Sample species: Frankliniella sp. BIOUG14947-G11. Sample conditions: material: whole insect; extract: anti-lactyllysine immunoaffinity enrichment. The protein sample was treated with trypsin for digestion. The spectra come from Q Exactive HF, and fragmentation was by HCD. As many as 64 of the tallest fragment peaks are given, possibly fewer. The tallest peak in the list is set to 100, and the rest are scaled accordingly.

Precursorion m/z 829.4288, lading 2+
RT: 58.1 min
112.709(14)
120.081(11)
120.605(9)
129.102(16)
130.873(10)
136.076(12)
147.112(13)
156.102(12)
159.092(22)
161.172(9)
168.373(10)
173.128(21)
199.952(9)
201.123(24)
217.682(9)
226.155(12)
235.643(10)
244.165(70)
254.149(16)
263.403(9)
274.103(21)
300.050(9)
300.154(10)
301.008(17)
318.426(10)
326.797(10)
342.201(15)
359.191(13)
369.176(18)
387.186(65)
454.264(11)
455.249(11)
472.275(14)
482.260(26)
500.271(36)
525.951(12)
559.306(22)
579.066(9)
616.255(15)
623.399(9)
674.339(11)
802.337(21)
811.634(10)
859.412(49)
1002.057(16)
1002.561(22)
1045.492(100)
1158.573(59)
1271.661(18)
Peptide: LSADLLWNADK[Lactyl]DPK [very likely]
Chemical formula: C74H116N18O25; Calculated mass: 1656.8359 Da; Precursor error: +4.3 ppm; Share of listed intensity explained: 68%; Bonds covered: 10 of 13; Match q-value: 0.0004
Peak annotations: 129.102 (y1-H2O), 147.112 (y1), 159.092 (Imm-W), 173.128 (a2), 201.123 (b2), 226.155 (y2-H2O), 244.165 (y2), 254.149 (b3-H2O), 274.103 (internal SAD), 300.154 (internal ADL), 342.201 (internal DLL), 359.191 (y3), 369.176 (b4-H2O), 387.186 (b4), 472.275 (a5), 482.260 (b5-H2O), 500.271 (b5), 559.306 (y4), 674.339 (y5), 859.412 (y7), 1045.492 (y8), 1158.573 (y9), 1271.661 (y10)